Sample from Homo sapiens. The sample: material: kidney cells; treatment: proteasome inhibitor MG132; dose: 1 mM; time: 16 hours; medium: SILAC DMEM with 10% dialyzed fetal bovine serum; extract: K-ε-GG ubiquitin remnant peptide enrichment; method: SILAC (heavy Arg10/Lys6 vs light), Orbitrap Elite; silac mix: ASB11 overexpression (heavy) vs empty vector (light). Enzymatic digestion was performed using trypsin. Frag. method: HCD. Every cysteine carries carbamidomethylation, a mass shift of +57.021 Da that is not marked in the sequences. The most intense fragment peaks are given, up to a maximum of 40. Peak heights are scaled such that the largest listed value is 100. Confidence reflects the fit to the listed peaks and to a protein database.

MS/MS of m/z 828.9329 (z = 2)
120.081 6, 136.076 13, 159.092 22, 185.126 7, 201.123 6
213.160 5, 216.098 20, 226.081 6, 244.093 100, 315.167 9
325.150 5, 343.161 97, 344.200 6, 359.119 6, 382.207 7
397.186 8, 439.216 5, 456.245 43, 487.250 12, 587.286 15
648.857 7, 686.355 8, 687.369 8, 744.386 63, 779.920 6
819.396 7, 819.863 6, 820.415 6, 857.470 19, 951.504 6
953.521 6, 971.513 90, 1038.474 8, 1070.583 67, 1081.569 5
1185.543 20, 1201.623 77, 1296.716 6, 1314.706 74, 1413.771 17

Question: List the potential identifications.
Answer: NEVLMVNIGSLSTGGR[Label:13C(6)15N(4)]
Assignment confidence: confident, 99%
Lower-ranked matches: none found

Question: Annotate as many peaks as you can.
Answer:
mz,ion
185.126,y1
201.123,internal SL
213.160,internal VL
216.098,a2
226.081,b2-H2O
244.093,b2
315.167,a3
325.150,b3-H2O
343.161,b3
344.200,internal VLM
382.207,y4-H2O
439.216,b4-NH3
456.245,b4
487.250,y5
587.286,b5
648.857,y13-H2O^2
686.355,b6
687.369,y7
744.386,y8
820.415,precursor-NH3^2
857.470,y9
971.513,y10
1070.583,y11
1201.623,y12
1314.706,y13
1413.771,y14

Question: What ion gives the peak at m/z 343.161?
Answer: Peak at m/z 343.161, assigned b3: the first 3 residues (NEV), charge 1+.

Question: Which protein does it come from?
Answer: Eukaryotic translation initiation factor 2 subunit 3B (EIF2S3B, Q2VIR3), residues 401 to 416; the same sequence is also encoded elsewhere (other genes: 1).